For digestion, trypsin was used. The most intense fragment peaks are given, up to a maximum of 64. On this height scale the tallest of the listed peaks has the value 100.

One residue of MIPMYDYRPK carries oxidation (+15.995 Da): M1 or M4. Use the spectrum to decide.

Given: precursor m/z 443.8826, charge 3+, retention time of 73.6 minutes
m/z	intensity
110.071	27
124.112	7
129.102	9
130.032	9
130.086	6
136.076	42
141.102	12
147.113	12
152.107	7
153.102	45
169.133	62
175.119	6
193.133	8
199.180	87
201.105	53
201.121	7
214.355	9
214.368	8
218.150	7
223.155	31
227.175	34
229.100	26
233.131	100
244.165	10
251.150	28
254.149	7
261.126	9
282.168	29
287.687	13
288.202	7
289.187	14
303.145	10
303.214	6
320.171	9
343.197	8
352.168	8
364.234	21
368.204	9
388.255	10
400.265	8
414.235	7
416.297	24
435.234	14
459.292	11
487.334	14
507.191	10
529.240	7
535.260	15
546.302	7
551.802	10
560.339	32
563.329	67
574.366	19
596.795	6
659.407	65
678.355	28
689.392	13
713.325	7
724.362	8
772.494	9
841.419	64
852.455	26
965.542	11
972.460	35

M1 is the site: M(+15.99)IPMYDYRPK. The assignment to M1 agrees with b2 at 261.126, y8++ at 535.260 and y7 at 972.460, while the assignment to M4 does not.

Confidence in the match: 0.99
Interpreted peaks: 147.113 = y1, 244.165 = y2, 400.265 = y3, 563.329 = y4, 282.168 = y4++, 678.355 = y5, 841.419 = y6, 972.460 = y7, 535.260 = y8++, 261.126 = b2, 129.102 = y1-H2O, 130.086 = y1-NH3, 546.302 = y4-NH3, 233.131 = a2, 507.191 = internal PMYD, 136.076 = imm Y